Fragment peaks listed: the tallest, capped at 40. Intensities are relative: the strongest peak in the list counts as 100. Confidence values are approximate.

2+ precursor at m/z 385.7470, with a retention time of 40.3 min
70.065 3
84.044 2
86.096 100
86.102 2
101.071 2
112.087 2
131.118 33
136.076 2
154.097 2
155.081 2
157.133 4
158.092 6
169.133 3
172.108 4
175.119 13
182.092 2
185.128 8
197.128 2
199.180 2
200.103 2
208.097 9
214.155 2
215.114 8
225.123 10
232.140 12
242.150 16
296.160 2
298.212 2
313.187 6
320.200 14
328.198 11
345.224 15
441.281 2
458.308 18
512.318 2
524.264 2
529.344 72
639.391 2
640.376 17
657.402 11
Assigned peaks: 175.119 (y1 +R), 232.140 (y2 +G), 345.224 (y3 +L), 458.308 (y4 +I), 529.344 (y5 +A), 657.402 (y6 +Q), 242.150 (b2 +LQ), 313.187 (b3 +A), 158.092 (y1-NH3), 215.114 (y2-NH3), 328.198 (y3-NH3), 441.281 (y4-NH3), 512.318 (y5-NH3), 640.376 (y6-NH3), 225.123 (b2-NH3), 296.160 (b3-NH3), 214.155 (a2), 157.133 (int AI-CO), 172.108 (int QA-CO), 185.128 (int AI), 200.103 (int QA), 298.212 (int AIL), 84.044 (imm(Q-NH3)), 86.096 (imm(L/I)), 101.071 (imm(Q)), 112.087 (imm(R-NH3))
Call: LQAILGR 99%
Elemental formula: C34H63N11O9 | Calculated monoisotopic mass: 769.4810 Da | Cleavages seen: 6 of 6 | Precursor neutral mass: 769.479 Da

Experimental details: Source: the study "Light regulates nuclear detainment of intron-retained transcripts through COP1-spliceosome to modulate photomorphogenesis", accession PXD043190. Source organism: Arabidopsis thaliana. The protease used was trypsin. The spectra come from Orbitrap Fusion, and fragmentation was by HCD.